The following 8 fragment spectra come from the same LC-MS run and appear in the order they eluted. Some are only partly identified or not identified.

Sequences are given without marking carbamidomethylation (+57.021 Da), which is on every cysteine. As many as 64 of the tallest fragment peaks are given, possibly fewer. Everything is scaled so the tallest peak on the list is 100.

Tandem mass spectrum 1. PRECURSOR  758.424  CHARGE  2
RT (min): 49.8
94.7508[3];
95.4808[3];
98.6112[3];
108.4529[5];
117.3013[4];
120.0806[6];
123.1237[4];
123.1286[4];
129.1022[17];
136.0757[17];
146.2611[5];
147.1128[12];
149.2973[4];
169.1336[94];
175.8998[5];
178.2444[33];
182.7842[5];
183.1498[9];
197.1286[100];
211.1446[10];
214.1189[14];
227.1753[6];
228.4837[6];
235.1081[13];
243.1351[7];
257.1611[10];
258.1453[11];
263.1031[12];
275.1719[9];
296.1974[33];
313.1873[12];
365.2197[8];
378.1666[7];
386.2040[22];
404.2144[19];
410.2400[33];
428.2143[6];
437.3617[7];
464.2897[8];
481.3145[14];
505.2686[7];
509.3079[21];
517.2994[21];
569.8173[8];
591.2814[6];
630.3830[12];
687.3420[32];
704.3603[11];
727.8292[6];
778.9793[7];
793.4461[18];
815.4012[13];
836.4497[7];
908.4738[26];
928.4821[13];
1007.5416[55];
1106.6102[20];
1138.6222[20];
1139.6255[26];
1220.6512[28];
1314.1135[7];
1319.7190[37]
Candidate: PVVNVVDYLIEQK (prob. 0.99)
Calculated mass: 1514.8344 Da
Ion assignments: y1 at 147.11, y2 at 275.17, y3 at 404.21, y4 at 517.30, y5 at 630.38, y6 at 793.45, y7 at 908.47, y8 at 1007.54, y9 at 1106.61, y10 at 1220.65, y11 at 1319.72, b2 at 197.13, b3 at 296.20, b4 at 410.24, b5 at 509.31, y1-H2O at 129.10, y2-H2O at 257.16, y2-NH3 at 258.15, y3-H2O at 386.20, a2 at 169.13, a5 at 481.31, int(VN) at 214.12, int(LI) at 227.18, int(IE) at 243.14, int(VVN) at 313.19, int(VDY) at 378.17, int(NVVD) at 428.21, int(DYLI) at 505.27, Y immonium at 136.08

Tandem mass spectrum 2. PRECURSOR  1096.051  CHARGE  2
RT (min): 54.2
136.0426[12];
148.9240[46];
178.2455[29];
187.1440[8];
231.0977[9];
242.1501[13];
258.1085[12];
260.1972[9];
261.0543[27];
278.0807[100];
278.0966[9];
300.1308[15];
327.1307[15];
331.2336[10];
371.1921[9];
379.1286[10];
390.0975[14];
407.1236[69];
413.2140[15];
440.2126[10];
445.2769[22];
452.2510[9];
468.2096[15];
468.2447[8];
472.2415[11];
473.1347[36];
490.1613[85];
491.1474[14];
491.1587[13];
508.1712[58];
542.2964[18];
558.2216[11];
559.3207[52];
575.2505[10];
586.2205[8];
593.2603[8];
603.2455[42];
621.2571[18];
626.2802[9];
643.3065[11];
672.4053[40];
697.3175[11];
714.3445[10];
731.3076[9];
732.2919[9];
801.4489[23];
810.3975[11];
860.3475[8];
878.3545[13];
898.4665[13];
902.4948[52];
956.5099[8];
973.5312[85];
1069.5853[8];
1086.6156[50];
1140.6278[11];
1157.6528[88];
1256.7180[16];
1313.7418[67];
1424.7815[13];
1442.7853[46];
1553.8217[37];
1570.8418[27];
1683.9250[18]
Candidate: M[Dioxidation]NETLQEGVALATEINNALK (prob. 0.90)
Calculated mass: 2190.0838 Da
Protein match: Triosephosphate isomerase (tpiA, A0A2M8TS90)
Ion assignments: y2 at 260.20, y3 at 331.23, y4 at 445.28, y5 at 559.32, y6 at 672.41, y7 at 801.45, y8 at 902.49, y9 at 973.53, y10 at 1086.62, y11 at 1157.65, y12 at 1256.72, y13 at 1313.74, y14 at 1442.79, y15 at 1570.84, y16 at 1683.93, b2 at 278.08, b3 at 407.12, b4 at 508.17, b5 at 621.26, b7 at 878.35, y5-NH3 at 542.30, y9-NH3 at 956.51, y10-NH3 at 1069.59, y11-NH3 at 1140.63, y14-H2O at 1424.78, y15-NH3 at 1553.82, b2-NH3 at 261.05, b3-NH3 at 390.10, b4-H2O at 490.16, b4-NH3 at 491.15, b5-H2O at 603.25, b6-H2O at 731.31, b6-NH3 at 732.29, b7-H2O at 860.35, a1 at 136.04, a3 at 379.13, a5 at 593.26, int(ET) at 231.10, int(LQ) at 242.15, int(QE) at 258.11, int(NNA) at 300.13, int(LQE) at 371.19, int(INNA) at 413.21, int(ETLQ) at 472.24

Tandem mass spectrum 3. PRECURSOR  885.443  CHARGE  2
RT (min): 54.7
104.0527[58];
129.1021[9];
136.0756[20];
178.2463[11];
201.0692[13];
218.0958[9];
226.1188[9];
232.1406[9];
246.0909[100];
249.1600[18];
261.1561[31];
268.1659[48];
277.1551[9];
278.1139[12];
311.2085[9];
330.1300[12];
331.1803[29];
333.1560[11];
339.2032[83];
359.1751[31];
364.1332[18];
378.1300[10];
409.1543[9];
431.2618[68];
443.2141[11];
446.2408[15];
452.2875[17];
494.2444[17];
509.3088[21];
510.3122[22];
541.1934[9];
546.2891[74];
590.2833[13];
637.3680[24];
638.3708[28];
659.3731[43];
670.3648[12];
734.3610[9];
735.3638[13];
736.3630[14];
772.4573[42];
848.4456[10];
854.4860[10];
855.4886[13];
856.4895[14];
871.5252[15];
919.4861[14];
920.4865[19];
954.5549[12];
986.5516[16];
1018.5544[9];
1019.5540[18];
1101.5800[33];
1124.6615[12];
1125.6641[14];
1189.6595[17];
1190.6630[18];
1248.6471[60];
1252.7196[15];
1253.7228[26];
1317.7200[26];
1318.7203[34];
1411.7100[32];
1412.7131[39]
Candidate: GGMLYFDDVLIN[Deamidated]GLNK (prob. 0.99)
Calculated mass: 1768.8706 Da
Ion assignments: y2 at 261.16, y4 at 431.26, y5 at 546.29, y6 at 659.37, y7 at 772.46, y8 at 871.53, y9 at 986.55, y10 at 1101.58, y11 at 1248.65, y12 at 1411.71, b3 at 246.09, b4 at 359.18, y1-H2O at 129.10, a3 at 218.10, a4 at 331.18, int(LY-CO) at 249.16, int(LY) at 277.16, int(DDV) at 330.13, int(FDD) at 378.13, int(DDVL) at 443.21, int(YFDD) at 541.19, M immonium at 104.05, Y immonium at 136.08, y12 13C at 1412.71

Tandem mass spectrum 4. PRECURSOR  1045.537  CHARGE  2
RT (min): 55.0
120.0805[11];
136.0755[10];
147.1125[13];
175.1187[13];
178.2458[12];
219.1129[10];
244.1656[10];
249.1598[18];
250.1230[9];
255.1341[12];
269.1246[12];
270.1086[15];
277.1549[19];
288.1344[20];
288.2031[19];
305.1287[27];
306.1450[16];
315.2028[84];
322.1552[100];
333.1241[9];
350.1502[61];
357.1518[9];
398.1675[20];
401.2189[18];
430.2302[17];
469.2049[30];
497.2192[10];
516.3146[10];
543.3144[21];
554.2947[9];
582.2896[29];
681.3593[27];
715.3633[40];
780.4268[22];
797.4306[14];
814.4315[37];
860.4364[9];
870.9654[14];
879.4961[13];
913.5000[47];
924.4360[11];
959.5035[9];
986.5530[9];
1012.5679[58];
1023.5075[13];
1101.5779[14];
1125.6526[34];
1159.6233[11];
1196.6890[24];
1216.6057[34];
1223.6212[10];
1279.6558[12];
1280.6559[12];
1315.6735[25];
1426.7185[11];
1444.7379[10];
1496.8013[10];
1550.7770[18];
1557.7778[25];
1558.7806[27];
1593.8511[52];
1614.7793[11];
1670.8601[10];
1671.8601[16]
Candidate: WYFPGN[Deamidated]QAIVVVGDIDPAK (prob. 0.65); WYFPGNQ[Deamidated]AIVVVGDIDPAK (prob. 0.30)
Ion assignments for the first candidate: y1 at 147.11, y3 at 315.20, y4 at 430.23, y5 at 543.31, y7 at 715.36, y8 at 814.43, y9 at 913.50, y10 at 1012.57, y11 at 1125.65, y12 at 1196.69, y15 at 1496.80, y16 at 1593.85, y16²⁺ at 797.43, y17²⁺ at 870.97, b2 at 350.15, b3 at 497.22, a2 at 322.16, int(PGN[Deamidated]) at 270.11, int(PGN[Deamidated]Q) at 398.17, int(PGN[Deamidated]QA) at 469.20, int(PGN[Deamidated]QAI) at 582.29, F immonium at 120.08, Y immonium at 136.08

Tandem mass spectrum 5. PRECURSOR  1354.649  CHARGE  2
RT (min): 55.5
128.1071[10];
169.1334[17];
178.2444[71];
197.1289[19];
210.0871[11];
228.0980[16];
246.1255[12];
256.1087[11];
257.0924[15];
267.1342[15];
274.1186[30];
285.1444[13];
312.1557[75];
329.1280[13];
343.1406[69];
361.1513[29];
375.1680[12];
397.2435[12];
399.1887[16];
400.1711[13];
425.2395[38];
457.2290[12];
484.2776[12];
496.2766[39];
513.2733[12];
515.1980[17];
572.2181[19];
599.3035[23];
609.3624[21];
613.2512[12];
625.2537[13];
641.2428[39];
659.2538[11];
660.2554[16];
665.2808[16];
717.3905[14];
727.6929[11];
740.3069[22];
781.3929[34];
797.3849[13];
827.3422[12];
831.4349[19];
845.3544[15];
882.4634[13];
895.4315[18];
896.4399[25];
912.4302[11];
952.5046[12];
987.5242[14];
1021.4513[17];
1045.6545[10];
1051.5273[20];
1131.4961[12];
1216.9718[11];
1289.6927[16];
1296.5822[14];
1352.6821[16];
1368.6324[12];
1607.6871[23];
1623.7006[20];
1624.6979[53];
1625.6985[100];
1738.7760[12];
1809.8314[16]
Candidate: [Acetyl]-IEDDGSVSPVSDISTLGVNPNYLM[Oxidation]K (prob. 0.40)
Ion assignments: y6 at 781.39, y7 at 895.43, y9 at 1051.53, y12 at 1352.68, b2 at 285.14, b3 at 400.17, b4 at 515.20, b5 at 572.22, b6 at 659.25, b8 at 845.35, y6-CH4SO at 717.39, y7-CH4SO at 831.43, y9-CH4SO at 987.52, b2-H2O at 267.13, b6-H2O at 641.24, b7-H2O at 740.31, b8-H2O at 827.34, a1 at 128.11, int(PNY) at 375.17, int(PVSD) at 399.19, int(PVSDIS) at 599.30

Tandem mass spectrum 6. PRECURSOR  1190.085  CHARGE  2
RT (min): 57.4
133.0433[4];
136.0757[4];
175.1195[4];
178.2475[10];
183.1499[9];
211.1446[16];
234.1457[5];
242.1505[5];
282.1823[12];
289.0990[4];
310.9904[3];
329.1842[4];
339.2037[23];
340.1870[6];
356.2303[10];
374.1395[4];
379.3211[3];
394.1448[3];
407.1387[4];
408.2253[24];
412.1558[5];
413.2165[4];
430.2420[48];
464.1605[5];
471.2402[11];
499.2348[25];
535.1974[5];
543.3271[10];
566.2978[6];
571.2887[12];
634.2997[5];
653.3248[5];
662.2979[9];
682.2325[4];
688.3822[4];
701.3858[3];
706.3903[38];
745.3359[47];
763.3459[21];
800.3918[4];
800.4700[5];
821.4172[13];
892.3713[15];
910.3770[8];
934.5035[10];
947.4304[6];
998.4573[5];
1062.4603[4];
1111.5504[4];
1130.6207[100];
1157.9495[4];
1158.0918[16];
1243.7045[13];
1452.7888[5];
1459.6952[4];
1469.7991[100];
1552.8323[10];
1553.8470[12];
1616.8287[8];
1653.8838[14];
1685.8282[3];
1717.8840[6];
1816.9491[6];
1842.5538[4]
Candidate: [Delta:H(2)C(2)]-LAAGCYTM[Oxidation]PEIPVIDYLPASR (prob. 0.90)
Calculated mass: 2378.1650 Da
Ion assignments: y1 at 175.12, y4 at 430.24, y5 at 543.33, y6 at 706.39, y7 at 821.42, y8 at 934.50, y10 at 1130.62, y11 at 1243.70, y13 at 1469.80, y14 at 1616.83, y15 at 1717.88, b2 at 211.14, b3 at 282.18, b4 at 339.20, b5 at 499.23, b6 at 662.30, b7 at 763.35, b8 at 910.38, y4-NH3 at 413.22, y6-H2O at 688.38, y13-NH3 at 1452.79, y14-CH4SO at 1552.83, y15-CH4SO at 1653.88, y16-CH4SO at 1816.95, b7-H2O at 745.34, b8-H2O at 892.37, a2 at 183.15, a5 at 471.24, a6 at 634.30, parent-CH4SO²⁺ at 1158.09, int(AGC) at 289.10, int(PEI) at 340.19, int(M[Oxidation]PE) at 374.14, int(YTM[Oxidation]-H2O) at 394.14, int(YTM[Oxidation]) at 412.16, int(PVIDYL) at 701.39, C(cam) immonium at 133.04, Y immonium at 136.08, y14-CH4SO 13C at 1553.85

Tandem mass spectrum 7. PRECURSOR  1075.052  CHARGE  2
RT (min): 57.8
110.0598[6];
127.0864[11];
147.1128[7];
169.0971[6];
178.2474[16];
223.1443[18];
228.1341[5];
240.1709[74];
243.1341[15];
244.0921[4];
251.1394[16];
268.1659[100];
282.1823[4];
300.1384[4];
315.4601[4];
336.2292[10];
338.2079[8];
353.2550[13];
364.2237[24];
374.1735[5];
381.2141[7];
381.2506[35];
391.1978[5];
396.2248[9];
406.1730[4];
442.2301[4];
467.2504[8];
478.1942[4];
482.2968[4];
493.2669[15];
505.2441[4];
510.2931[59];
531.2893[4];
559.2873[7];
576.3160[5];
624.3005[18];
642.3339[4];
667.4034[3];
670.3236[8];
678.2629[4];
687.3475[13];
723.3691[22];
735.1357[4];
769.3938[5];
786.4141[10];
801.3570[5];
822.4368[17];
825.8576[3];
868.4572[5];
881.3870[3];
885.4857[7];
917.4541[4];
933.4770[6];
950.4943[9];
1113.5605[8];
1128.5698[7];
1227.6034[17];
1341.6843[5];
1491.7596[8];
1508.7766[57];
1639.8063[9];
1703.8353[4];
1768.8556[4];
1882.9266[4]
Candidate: [Delta:H(2)C(2)]-QLIEMPALNYQVVNEYAK (prob. 0.90)
Calculated mass: 2148.0925 Da
Ion assignments: y1 at 147.11, y3 at 381.21, y5 at 624.30, y6 at 723.37, y7 at 822.44, y8 at 950.49, y9 at 1113.56, y10 at 1227.60, y13 at 1508.78, y14 at 1639.81, y15 at 1768.86, b2 at 268.17, b3 at 381.25, b4 at 510.29, y8-NH3 at 933.48, y13-NH3 at 1491.76, b2-NH3 at 251.14, b3-NH3 at 364.22, b4-NH3 at 493.27, a1 at 127.09, a2 at 240.17, a3 at 353.26, a4 at 482.30, int(PA) at 169.10, int(LN) at 228.13, int(IE) at 243.13, int(NE) at 244.09, int(PAL) at 282.18, int(MPA) at 300.14, int(IEM) at 374.17, int(LNY) at 391.20, int(PALN) at 396.22, int(NYQ) at 406.17, int(VVNE) at 442.23, int(NEYA) at 478.19, int(NYQV) at 505.24, int(PALNY) at 559.29, int(PALNYQ) at 687.35

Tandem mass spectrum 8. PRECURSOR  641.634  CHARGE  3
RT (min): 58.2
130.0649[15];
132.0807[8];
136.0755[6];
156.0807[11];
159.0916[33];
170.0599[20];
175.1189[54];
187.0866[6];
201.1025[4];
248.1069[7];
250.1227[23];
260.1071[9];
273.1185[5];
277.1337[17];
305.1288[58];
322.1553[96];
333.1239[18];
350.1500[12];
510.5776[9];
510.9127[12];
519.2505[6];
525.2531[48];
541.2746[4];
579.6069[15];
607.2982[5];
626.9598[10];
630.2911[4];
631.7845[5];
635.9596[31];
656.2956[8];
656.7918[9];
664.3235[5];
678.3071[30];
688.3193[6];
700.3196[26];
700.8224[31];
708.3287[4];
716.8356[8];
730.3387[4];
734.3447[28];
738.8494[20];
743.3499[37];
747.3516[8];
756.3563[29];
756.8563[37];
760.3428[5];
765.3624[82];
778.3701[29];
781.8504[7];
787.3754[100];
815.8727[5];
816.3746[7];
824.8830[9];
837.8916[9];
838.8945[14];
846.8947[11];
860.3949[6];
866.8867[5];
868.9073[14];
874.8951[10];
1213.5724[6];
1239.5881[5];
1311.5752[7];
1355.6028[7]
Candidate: WYPTITIPVMVYMDR plus a calcium ion in place of two protons (+37.947 Da), site not determined (prob. 0.40)
Ion assignments: y1 at 175.12, y10²⁺ at 631.78, y11²⁺ at 688.32, y12²⁺ at 738.85, y13²⁺ at 787.38, y13³⁺ at 525.25, y14²⁺ at 868.91, y14³⁺ at 579.61, b2 at 350.15, y12-NH3²⁺ at 730.34, y13-H2O²⁺ at 778.37, y14-NH3²⁺ at 860.39, a2 at 322.16, parent-NH3³⁺ at 635.96, Y immonium at 136.08, W immonium at 159.09

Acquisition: Source organism: Prevotella intermedia ATCC 25611 = DSM 20706. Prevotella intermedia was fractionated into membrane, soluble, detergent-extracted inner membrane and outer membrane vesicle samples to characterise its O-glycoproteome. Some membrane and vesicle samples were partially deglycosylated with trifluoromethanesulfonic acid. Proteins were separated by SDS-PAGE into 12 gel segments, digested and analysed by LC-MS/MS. Recorded for this sample: strain: ATCC 25611. Enzyme used for proteolysis: trypsin. These spectra were measured on Orbitrap Fusion Lumos.